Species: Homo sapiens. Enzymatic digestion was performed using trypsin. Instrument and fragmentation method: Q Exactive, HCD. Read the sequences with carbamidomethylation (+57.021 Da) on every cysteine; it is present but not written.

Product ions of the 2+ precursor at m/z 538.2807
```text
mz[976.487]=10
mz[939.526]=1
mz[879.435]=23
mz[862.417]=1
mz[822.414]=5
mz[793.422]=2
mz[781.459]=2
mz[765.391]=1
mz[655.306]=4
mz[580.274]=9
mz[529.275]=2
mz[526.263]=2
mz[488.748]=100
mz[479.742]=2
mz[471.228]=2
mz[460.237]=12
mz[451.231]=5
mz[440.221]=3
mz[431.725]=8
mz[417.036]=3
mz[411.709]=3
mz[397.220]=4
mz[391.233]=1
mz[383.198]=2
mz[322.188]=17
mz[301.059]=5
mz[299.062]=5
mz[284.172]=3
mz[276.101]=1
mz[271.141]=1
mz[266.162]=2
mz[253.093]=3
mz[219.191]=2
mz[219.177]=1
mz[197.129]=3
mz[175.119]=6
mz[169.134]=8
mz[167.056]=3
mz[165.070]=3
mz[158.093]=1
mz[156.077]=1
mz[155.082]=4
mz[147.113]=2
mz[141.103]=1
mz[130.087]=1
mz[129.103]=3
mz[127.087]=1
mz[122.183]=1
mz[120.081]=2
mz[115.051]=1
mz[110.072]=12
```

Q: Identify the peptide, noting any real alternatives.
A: VPGK(gg)EEFR (prob. 99%)

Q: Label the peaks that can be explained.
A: y1 175.119; y2 322.188; y3 451.231; y4 580.274; y5 822.414; y5^2 411.709; y6 879.435; y6^2 440.221; y7 976.487; y7^2 488.748; b2 197.129; y1-NH3 158.093; y7-H2O^2 479.742; a2 169.134; p-H2O^2 529.275; PG-CO internal 127.087; PG internal 155.082; PGK(gg) internal 397.220; PGK(gg)E internal 526.263; PGK(gg)EE internal 655.306; immonium F 120.081

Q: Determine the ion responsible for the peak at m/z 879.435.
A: Ion y6 is the peak at m/z 879.435: the last 6 residues (GKEEFR), charge 1+.

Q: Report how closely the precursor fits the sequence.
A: The calculated m/z comes out at 538.2802, for an error of +1.0 ppm.

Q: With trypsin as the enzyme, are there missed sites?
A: None were missed.

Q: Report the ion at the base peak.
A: Identity of m/z 488.748: y7^2 - the last 7 residues (PGKEEFR), charge 2+.